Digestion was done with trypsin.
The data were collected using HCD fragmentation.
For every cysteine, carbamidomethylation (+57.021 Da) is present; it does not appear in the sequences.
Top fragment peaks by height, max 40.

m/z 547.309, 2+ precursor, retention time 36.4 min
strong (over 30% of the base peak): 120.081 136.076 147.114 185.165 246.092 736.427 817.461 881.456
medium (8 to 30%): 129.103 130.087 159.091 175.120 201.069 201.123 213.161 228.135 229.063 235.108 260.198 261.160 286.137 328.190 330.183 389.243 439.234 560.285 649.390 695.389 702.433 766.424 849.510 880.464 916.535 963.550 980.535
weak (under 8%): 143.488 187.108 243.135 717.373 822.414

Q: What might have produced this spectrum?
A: IVDALM(ox)IFR
Posterior probability: 99%

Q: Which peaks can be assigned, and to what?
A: 175.120 -> y1; 695.389 -> y5; 766.424 -> y6; 881.456 -> y7; 980.535 -> y8; 213.161 -> b2; 328.190 -> b3; 702.433 -> y6-CH4SO; 817.461 -> y7-CH4SO; 916.535 -> y8-CH4SO; 185.165 -> a2; 120.081 -> Imm-F